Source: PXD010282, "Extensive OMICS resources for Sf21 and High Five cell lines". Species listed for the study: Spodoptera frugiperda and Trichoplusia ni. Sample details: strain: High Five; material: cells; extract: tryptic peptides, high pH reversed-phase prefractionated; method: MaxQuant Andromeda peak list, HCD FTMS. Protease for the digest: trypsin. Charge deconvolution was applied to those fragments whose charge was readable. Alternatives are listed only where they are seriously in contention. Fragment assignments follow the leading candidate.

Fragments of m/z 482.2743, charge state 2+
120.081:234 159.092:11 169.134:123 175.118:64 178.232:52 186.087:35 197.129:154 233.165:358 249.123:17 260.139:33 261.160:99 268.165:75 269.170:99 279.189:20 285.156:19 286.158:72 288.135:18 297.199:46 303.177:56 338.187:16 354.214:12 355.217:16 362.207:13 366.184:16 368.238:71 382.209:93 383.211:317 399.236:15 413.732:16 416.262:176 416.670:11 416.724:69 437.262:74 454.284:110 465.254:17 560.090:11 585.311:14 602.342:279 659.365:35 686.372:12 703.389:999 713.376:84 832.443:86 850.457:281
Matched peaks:
175.118  y1
303.177  y2
416.262  y3
602.342  y4
703.389  y5
850.457  y6
261.160  b2
362.207  b3
399.236  y3-NH3
585.311  y4-NH3
832.443  y6-H2O
416.724  y6-H2O++
233.165  a2
249.123  internal FT
260.139  internal TW-CO
288.135  internal TW
120.081  Imm-F
159.092  Imm-W
Peptide: LFTWLQR
Assignment confidence: near certain
Backbone bonds with an ion: 6 of 6
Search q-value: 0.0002
Neutral mass: 962.534 Da
Order not fixed by the main ion series: none